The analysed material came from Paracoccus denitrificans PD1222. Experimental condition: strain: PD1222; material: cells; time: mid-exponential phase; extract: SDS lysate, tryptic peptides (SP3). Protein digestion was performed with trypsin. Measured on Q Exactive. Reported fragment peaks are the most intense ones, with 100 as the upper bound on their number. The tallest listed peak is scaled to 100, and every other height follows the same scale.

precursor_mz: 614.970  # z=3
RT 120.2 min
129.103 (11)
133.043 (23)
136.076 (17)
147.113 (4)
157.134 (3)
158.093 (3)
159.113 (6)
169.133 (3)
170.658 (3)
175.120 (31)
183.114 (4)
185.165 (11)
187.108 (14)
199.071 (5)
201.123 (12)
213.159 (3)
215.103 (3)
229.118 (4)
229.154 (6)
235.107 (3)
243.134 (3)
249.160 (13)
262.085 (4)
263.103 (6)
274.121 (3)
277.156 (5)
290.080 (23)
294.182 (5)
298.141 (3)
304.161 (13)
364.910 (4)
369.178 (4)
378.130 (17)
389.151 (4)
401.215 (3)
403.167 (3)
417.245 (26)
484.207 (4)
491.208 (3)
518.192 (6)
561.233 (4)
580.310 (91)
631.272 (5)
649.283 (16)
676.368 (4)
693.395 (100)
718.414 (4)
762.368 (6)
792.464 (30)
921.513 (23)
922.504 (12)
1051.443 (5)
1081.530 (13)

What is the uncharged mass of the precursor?
1841.888 Da; that is (m/z − 1.00728) times 3.

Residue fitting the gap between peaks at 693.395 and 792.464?
The residue mass of valine (V) is 99.068, which matches the gap of 99.069.

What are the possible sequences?
FDDLSALC[Carbamidomethyl]EVIYLER (confidence 99%)

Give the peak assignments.
133.043 = immonium C(cam); 136.076 = immonium Y; 158.093 = y1-NH3; 175.120 = y1; 183.114 = internal LS-H2O; 185.165 = internal VI-CO; 201.123 = internal LS; 213.159 = internal VI; 229.118 = internal DL; 235.107 = a2; 243.134 = internal LE; 249.160 = internal IY-CO; 262.085 = internal C[Carbamidomethyl]E-CO; 263.103 = b2; 274.121 = internal LC[Carbamidomethyl]; 277.156 = internal IY; 290.080 = internal C[Carbamidomethyl]E; 304.161 = y2; 378.130 = b3; 389.151 = internal C[Carbamidomethyl]EV; 403.167 = internal LC[Carbamidomethyl]E; 417.245 = y3; 580.310 = y4; 631.272 = b6-H2O; 649.283 = b6; 676.368 = y5-NH3; 693.395 = y5; 762.368 = b7; 792.464 = y6; 921.513 = y7; 1051.443 = b9; 1081.530 = y8

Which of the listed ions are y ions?
y1, y2, y3, y4, y5, y6, y7 and y8.

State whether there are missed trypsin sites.
No missed cleavages.

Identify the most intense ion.
Ion y5 is the peak at m/z 693.395: the last 5 residues (IYLER), charge 1+.